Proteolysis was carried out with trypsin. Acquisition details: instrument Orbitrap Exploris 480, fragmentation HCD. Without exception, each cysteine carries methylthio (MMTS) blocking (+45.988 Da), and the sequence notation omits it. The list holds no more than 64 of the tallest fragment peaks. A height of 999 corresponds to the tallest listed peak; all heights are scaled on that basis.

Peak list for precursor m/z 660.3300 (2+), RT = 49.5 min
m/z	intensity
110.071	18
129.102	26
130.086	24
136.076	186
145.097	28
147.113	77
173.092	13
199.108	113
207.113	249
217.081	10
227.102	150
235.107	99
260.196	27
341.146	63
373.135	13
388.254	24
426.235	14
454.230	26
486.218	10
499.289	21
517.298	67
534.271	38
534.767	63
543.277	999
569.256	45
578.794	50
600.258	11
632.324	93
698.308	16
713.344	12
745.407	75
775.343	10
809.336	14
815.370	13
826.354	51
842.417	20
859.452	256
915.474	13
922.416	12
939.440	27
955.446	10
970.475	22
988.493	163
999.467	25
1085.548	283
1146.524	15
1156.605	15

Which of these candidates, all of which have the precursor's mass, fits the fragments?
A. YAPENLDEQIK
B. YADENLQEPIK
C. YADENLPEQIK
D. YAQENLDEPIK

Answer: A
Totals of matched b and y ions: 12 for A, 7 for B, 9 for C and 7 for D.

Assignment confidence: 99%
Labelled peaks: 129.10 -> y1-H2O, 130.09 -> y1-NH3, 136.08 -> imm. Y, 147.11 -> y1, 199.11 -> internal PE-CO, 207.11 -> a2, 227.10 -> internal PE, 235.11 -> b2, 260.20 -> y2, 341.15 -> internal PEN, 373.14 -> internal DEQ, 388.25 -> y3, 454.23 -> internal PENL, 486.22 -> internal LDEQ, 499.29 -> y4-H2O, 517.30 -> y4, 534.27 -> y9-H2O 2+, 534.77 -> y9-NH3 2+, 543.28 -> y9 2+, 569.26 -> internal PENLD, 578.79 -> y10 2+, 632.32 -> y5, 745.41 -> y6, 842.42 -> y7-NH3, 859.45 -> y7, 970.48 -> y8-H2O, 988.49 -> y8, 1085.55 -> y9